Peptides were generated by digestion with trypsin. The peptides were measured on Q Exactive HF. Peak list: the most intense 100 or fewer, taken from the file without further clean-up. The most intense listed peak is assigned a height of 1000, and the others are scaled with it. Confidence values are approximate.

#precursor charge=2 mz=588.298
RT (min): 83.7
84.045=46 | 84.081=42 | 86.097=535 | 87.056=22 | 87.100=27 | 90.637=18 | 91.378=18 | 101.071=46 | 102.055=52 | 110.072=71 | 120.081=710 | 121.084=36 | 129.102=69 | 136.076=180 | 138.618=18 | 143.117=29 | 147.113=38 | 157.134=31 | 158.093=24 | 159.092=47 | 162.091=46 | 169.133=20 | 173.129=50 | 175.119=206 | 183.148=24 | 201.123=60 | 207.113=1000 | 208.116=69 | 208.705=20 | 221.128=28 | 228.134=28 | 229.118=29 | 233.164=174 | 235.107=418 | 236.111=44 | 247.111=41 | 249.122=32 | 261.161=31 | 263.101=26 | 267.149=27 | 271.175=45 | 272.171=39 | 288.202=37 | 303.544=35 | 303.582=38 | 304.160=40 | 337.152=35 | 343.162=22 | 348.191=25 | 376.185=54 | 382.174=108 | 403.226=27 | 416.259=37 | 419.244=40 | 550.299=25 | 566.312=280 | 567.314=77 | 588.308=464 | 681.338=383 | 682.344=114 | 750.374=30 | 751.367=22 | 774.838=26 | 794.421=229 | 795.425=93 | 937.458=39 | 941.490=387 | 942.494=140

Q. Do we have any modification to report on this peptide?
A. No, nothing to report.

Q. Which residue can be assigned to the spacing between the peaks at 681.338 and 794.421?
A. A gap of 113.083 fits leucine or isoleucine (L/I), residue mass 113.084.

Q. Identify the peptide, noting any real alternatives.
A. SFFLDFMLR (confidence 99%)

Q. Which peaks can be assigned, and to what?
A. 86.097: immonium L/I; 87.100: immonium L/I isotope; 120.081: immonium F; 121.084: immonium F isotope; 158.093: y1-NH3; 175.119: y1; 201.123: internal LD-CO; 207.113: a2; 208.116: a2 isotope; 229.118: internal LD; 233.164: internal FL-CO; 235.107: b2; 236.111: b2 isotope; 261.161: internal FL; 263.101: internal DF; 271.175: y2-NH3; 288.202: y2; 376.185: internal FLD; 382.174: b3; 419.244: y3; 566.312: y4; 567.314: y4 isotope; 681.338: y5; 682.344: y5 isotope; 794.421: y6; 795.425: y6 isotope; 941.490: y7; 942.494: y7 isotope

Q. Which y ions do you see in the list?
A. y1, y2, y3, y4, y5, y6 and y7.